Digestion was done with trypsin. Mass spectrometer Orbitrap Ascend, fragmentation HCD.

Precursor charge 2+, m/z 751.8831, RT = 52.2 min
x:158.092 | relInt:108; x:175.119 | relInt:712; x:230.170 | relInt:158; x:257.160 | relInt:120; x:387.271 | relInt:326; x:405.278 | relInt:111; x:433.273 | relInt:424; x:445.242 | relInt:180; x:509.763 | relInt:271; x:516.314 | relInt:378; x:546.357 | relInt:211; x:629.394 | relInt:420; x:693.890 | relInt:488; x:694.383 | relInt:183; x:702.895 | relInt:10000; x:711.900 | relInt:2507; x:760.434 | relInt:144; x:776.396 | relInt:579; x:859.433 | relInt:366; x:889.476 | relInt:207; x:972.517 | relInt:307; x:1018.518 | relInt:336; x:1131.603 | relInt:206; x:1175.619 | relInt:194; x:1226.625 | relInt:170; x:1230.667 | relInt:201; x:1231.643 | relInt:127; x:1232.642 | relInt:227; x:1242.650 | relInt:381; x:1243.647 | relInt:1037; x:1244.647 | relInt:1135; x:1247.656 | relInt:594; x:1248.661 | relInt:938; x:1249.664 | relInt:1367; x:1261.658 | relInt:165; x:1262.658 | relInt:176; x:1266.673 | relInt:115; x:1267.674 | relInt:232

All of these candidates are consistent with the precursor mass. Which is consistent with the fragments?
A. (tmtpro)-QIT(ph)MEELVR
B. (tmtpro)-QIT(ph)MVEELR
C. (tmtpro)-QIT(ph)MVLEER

(tmtpro)-QIT(ph)MEELVR (A). Matched fragment ions of the b and y series: 6 for A, 4 for B and 4 for C.

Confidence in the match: near certain
Identified fragments: [(158.092, "y(1)-NH3"), (175.119, "y(1)"), (257.160, "y(2)-NH3"), (387.271, "y(3)"), (405.278, "a(1)"), (433.273, "b(1)"), (516.314, "y(4)"), (546.357, "b(2)"), (629.394, "b(3)-H3PO4"), (702.895, "precursor-H3PO4++"), (760.434, "b(4)-H3PO4"), (776.396, "y(6)"), (859.433, "y(7)-H3PO4"), (889.476, "b(5)-H3PO4"), (972.517, "y(8)-H3PO4"), (1018.518, "b(6)-H3PO4"), (1131.603, "b(7)-H3PO4"), (1230.667, "b(8)-H3PO4")]